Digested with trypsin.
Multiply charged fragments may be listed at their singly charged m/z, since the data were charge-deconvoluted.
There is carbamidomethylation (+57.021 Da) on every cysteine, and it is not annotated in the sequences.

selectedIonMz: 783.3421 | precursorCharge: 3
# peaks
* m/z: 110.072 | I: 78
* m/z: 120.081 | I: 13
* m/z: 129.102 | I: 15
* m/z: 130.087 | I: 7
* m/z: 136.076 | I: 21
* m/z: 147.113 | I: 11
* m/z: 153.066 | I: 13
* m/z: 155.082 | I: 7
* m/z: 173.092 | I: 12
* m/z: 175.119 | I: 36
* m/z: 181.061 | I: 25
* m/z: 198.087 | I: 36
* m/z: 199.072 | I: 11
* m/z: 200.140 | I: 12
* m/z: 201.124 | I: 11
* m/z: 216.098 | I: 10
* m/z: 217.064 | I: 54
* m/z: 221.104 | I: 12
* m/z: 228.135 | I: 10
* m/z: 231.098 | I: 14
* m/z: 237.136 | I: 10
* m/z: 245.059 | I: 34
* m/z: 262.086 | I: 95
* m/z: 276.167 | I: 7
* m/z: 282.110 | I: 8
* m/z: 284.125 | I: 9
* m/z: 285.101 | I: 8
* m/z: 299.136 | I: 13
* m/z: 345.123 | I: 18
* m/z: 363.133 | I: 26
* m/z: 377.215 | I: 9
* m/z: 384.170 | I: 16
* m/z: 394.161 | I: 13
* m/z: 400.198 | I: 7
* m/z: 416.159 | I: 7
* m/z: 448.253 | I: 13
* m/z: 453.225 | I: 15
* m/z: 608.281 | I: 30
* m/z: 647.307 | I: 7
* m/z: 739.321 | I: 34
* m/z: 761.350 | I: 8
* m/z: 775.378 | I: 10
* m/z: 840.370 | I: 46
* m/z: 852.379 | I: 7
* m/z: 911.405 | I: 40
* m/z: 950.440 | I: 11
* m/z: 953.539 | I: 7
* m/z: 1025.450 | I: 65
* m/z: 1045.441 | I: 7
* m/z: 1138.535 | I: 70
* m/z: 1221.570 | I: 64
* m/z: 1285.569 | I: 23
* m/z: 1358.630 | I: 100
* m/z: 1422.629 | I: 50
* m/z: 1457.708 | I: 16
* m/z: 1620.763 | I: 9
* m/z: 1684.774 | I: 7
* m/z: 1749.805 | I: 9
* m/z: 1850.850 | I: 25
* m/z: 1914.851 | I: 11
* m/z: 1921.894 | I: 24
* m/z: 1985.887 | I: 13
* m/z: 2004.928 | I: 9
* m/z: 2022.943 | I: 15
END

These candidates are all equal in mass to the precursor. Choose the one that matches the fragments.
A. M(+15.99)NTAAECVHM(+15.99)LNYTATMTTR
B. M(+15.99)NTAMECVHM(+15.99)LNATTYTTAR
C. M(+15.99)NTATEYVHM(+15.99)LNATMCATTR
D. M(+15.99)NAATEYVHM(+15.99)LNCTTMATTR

C.

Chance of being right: 0.99
Fragment matches:
- H immonium, 110.072
- Y immonium, 136.076
- internal-TA-18, 155.082
- internal-TA, 173.092
- y(1), 175.119
- b(2)-64, 198.087
- internal-LN-28, 200.140
- internal-NT, 216.098
- internal-LN, 228.135
- internal-TE, 231.098
- internal-VH, 237.136
- b(2)-17, 245.059
- b(2), 262.086
- y(2), 276.167
- internal-HM(+15.99), 285.101
- b(3)-64, 299.136
- b(3)-18, 345.123
- b(3), 363.133
- y(3), 377.215
- internal-VHM(+15.99), 384.170
- internal-TEY, 394.161
- internal-YVH, 400.198
- b(4)-18, 416.159
- y(4), 448.253
- y(5), 608.281
- y(6), 739.321
- y(13)^2, 761.350
- y(7), 840.370
- y(8), 911.405
- y(9), 1025.450
- b(9)-18, 1045.441
- y(10), 1138.535
- y(11)-64, 1221.570
- y(11), 1285.569
- y(12)-64, 1358.630
- y(12), 1422.629
- y(13)-64, 1457.708
- y(14)-64, 1620.763
- y(14), 1684.774
- y(15)-64, 1749.805
- y(16)-64, 1850.850
- y(16), 1914.851
- y(17)-64, 1921.894
- y(17), 1985.887
- y(18)-64, 2022.943